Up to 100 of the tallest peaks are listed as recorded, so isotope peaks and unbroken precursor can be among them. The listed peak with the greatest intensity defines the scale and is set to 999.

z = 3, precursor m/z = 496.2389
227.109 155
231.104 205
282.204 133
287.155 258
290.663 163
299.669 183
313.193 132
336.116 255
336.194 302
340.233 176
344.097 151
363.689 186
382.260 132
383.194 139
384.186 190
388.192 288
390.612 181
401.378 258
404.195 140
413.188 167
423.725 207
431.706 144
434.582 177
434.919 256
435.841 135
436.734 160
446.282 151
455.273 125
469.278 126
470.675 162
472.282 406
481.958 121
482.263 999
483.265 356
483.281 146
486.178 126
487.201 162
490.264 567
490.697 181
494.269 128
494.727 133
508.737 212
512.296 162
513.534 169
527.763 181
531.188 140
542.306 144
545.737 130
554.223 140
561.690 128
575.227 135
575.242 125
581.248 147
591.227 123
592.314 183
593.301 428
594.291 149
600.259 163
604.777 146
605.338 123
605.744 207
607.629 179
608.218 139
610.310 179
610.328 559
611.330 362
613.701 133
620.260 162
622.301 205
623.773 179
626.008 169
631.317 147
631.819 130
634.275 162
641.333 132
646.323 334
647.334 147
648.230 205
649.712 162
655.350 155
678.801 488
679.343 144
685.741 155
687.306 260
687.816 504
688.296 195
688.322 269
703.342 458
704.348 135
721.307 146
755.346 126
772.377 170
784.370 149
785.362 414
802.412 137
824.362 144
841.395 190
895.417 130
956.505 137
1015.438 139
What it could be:
  LKTEC[Propionamide]GC[Propionamide]QFTSK (confidence 0.99)
Mods: propionamide on C5 and propionamide on C7
Chemical formula: C62H103N17O21S2
Precursor error: -0.5 ppm
Protein: Cullin-3 (CUL3, Q13618)
Position in protein: 458-469
Taxon: Homo sapiens
Neutral mass: 1485.695 Da
Order not shown by the fragments: K2-E4, F9-K12
Annotated peaks: 482.263 (y(4)) | 610.328 (y(5)) | 784.370 (y(6)) | 841.395 (y(7)) | 1015.438 (y(8)) | 687.306 (y(11)^2+) | 472.282 (b(4)) | 646.323 (b(5)) | 703.342 (b(6)) | 592.314 (y(5)-H2O) | 593.301 (y(5)-NH3) | 824.362 (y(7)-NH3) | 678.801 (y(11)-NH3^2+) | 483.265 (y(4) isotope) | 611.330 (y(5) isotope) | 704.348 (b(6) isotope)

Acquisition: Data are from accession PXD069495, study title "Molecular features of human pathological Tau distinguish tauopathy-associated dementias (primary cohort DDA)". The biological source of the sample is Homo sapiens. The sample: material: cerebral cortex; clinical group: chronic traumatic encephalopathy; extract: sarkosyl-insoluble fraction. Digestion protease: trypsin. Instrument = timsTOF Pro.